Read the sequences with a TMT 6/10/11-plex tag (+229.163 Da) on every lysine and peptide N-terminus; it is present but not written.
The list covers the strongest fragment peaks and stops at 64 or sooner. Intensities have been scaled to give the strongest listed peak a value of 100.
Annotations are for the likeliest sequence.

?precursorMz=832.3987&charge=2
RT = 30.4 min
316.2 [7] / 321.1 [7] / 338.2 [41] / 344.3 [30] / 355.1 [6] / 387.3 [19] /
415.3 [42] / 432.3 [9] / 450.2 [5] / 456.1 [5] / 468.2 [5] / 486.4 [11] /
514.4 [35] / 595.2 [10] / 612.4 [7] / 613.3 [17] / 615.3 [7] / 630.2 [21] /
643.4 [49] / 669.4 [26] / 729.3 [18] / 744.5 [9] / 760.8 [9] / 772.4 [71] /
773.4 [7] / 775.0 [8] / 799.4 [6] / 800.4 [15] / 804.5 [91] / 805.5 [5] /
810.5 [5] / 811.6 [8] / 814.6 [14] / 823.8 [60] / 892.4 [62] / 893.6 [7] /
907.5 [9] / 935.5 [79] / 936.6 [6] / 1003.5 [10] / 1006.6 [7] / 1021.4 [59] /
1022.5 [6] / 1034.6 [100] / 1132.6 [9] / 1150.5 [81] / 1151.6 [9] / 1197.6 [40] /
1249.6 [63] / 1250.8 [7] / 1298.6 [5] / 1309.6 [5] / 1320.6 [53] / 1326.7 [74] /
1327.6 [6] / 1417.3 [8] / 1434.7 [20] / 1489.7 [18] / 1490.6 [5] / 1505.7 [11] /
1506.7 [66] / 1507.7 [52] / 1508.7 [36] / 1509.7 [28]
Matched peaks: 338.2: y2 +M[+31.9898]R; 630.2: y4 +YE; 729.3: y5 +V; 892.4: y6 +Y; 1021.4: y7 +E; 1150.5: y8 +E; 1249.6: y9 +V; 1320.6: y10 +A; 344.3: b1 +N; 415.3: b2 +A; 514.4: b3 +V; 643.4: b4 +E; 772.4: b5 +E; 935.5: b6 +Y; 1034.6: b7 +V; 1197.6: b8 +Y; 1326.7: b9 +E; 1489.7: b10 +M[+31.9898]; 321.1: y2-NH3; 450.2: y3-NH3; 612.4: y4-H2O; 613.3: y4-NH3; 1003.5: y7-H2O; 1132.6: y8-H2O; 1309.6: b9-NH3; 316.2: a1; 387.3: a2; 486.4: a3; 615.3: a4; 744.5: a5; 907.5: a6; 1006.6: a7; 1298.6: a9; 823.8: p-H2O^2+; 773.4: b5 13C; 893.6: y6 13C; 936.6: b6 13C; 1022.5: y7 13C; 1151.6: y8 13C; 1327.6: b9 13C; 1490.6: b10 13C
Matches:
  NAVEEYVYEM[+31.9898]R, probability 90%
Modified residues: dioxidation on M10; Molecular formula: C69[13C]4H111N16[15N]O25S; Calculated monoisotopic mass: 1662.7762 Da; Mass error: +4.0 ppm; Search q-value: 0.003; Species: Homo sapiens; Precursor neutral mass: 1662.783 Da; Stretches of unproven order: none

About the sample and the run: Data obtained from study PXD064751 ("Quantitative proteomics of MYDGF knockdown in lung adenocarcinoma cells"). Biological source: Homo sapiens. The protein sample was treated with trypsin for digestion. Fragmentation: CID; instrument: Orbitrap Fusion Lumos. Low-resolution MS/MS; allow 0.5 m/z on fragment masses.